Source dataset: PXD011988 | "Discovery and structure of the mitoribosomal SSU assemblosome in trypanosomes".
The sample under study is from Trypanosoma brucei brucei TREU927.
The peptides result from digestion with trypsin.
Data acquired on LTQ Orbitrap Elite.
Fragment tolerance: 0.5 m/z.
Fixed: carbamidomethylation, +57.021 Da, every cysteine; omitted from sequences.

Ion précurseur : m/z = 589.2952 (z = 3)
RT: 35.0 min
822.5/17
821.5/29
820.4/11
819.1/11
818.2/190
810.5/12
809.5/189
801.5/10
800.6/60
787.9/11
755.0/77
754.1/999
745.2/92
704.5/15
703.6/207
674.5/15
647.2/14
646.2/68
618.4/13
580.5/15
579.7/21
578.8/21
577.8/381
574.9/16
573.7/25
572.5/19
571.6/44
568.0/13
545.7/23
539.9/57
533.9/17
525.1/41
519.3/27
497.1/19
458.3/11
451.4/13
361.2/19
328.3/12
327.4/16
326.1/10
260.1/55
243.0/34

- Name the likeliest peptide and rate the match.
  MQTDLEFNLSHFKR
Confidence: confident
Not ruled out: none

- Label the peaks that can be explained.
  243.0 b2-NH3; 260.1 b2; 525.1 y8^2; 545.7 y13^3; 646.2 y10^2; 703.6 y11^2; 745.2 y12-H2O^2; 754.1 y12^2; 818.2 y13^2

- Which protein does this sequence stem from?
  Large ribosomal subunit protein mL43 (Tb04.3I12.430, Q583E5), residues 189 to 202.

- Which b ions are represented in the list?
  b2.